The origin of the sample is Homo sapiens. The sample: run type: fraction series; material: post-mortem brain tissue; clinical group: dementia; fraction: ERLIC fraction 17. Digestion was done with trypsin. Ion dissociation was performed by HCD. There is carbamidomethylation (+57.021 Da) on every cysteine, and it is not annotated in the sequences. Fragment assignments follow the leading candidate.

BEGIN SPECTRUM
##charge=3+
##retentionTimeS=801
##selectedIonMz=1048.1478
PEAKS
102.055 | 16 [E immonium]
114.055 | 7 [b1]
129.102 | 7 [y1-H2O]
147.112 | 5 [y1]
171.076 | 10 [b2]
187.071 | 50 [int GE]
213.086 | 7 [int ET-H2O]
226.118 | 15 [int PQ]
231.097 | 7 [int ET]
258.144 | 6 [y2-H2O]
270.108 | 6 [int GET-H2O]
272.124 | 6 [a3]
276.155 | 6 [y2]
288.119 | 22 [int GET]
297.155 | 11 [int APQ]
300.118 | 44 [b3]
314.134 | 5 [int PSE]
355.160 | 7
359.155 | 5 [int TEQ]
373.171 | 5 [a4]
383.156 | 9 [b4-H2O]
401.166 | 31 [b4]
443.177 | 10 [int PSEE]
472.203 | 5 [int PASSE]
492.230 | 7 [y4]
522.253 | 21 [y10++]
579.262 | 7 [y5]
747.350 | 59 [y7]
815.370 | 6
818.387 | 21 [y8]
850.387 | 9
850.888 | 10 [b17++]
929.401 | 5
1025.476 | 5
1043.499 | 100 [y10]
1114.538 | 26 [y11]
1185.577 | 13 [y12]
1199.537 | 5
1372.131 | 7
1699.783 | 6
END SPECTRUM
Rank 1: (ac)-AGETPSEEKKGEGDAATEQAAPQAPASSEEK
Posterior probability: 90%
Mods: acetylation on the N-terminus | Molecular formula: C128H204N36O56 | Theoretical neutral mass: 3141.4222 Da | Matched intensity: 92% | Taxon: Homo sapiens | Measured neutral mass: 3141.422 Da | Order not fixed by the main ion series: P5-T17, E18-Q19, P22-Q23, P25-A26, S28-E29